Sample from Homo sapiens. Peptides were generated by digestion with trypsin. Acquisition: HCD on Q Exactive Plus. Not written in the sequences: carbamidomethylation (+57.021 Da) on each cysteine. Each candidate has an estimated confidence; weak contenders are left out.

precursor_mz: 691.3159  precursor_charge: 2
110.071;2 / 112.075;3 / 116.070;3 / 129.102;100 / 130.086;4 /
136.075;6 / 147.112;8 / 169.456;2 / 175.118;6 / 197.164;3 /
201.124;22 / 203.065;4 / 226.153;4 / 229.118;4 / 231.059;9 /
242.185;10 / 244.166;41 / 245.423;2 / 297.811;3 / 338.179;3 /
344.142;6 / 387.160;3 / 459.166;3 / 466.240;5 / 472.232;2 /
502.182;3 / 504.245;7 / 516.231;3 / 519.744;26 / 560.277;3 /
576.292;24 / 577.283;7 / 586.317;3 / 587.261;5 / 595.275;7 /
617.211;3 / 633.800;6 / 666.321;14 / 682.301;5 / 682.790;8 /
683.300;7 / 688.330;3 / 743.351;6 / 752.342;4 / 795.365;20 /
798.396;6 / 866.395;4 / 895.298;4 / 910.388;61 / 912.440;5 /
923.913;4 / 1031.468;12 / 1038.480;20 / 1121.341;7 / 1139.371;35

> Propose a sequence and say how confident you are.
1. DDLKDEAEQYR 99%

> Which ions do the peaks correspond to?
m/z 136.075: Imm-Y
m/z 175.118: y1
m/z 201.124: DL-CO internal
m/z 203.065: a2
m/z 229.118: DL internal
m/z 231.059: b2
m/z 242.185: LK internal
m/z 338.179: y2
m/z 344.142: b3
m/z 466.240: y3
m/z 472.232: b4
m/z 519.744: y8(2+)
m/z 576.292: y9(2+)
m/z 577.283: y4-H2O
m/z 587.261: b5
m/z 595.275: y4
m/z 633.800: y10(2+)
m/z 666.321: y5
m/z 682.301: precursor-H2O(2+)
m/z 682.790: precursor-NH3(2+)
m/z 795.365: y6
m/z 910.388: y7
m/z 1038.480: y8

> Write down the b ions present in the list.
b2, b3, b4 and b5.

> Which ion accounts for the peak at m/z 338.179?
The peak at m/z 338.179 is the ion y2, which here means the last 2 residues (YR), charge 1+.

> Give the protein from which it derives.
Splicing factor 3B subunit 1 (SF3B1, O75533), residues 855 to 865.